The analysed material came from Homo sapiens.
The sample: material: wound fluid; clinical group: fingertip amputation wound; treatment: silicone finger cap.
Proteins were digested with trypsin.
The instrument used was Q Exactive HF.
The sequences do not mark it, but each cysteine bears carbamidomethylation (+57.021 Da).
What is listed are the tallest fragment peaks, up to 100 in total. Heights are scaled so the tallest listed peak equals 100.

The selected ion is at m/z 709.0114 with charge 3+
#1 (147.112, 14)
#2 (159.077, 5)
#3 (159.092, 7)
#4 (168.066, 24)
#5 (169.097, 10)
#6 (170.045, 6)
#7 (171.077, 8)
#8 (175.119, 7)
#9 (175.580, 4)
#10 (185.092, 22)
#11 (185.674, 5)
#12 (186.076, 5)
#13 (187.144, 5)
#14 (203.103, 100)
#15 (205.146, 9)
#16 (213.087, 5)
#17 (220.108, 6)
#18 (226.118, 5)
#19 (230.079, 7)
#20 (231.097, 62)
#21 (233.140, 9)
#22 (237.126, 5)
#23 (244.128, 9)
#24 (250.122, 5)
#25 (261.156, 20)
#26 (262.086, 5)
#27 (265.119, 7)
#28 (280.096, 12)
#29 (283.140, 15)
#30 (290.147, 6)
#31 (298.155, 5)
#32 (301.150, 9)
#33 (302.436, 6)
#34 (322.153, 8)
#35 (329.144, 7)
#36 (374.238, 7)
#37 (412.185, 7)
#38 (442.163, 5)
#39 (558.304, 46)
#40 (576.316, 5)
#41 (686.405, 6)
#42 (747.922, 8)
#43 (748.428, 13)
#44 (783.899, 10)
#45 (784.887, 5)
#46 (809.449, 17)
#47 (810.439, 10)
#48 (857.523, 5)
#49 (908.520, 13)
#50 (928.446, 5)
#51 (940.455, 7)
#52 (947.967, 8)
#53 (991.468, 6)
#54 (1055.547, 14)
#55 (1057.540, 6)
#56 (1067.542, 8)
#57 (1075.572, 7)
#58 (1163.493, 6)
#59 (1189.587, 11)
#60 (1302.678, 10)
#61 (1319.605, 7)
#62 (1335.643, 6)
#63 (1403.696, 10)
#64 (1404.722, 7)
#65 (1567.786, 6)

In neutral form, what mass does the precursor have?
Multiplying (m/z − 1.00728) by 3 gives a neutral mass of 2124.012 Da.

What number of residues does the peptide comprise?
Peptide length = 18 residues.

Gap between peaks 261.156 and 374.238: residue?
The two peaks differ by 113.082; this matches leucine or isoleucine (L/I), residue mass 113.084.

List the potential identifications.
TEGDGVYTLNNEKQW[+15.9949]INK
Conf.: good, 90%

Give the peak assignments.
* 147.112 = y1
* 159.092 = immonium W
* 203.103 = a2
* 213.087 = b2-H2O
* 230.079 = GDG internal
* 231.097 = b2
* 244.128 = y2-NH3
* 261.156 = y2
* 329.144 = GDGV internal
* 374.238 = y3
* 558.304 = y4-H2O
* 576.316 = y4
* 783.899 = y12++
* 947.967 = y16++
* 1057.540 = y8-H2O
* 1189.587 = y9
* 1302.678 = y10

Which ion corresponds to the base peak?
The peak at m/z 203.103 is a2: the first 2 residues (TE), charge 1+, minus CO.

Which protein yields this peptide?
Haptoglobin (HP, P00738), residues 119 to 136.

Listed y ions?
y1, y2, y3, y4, y9, y10, y12 and y16.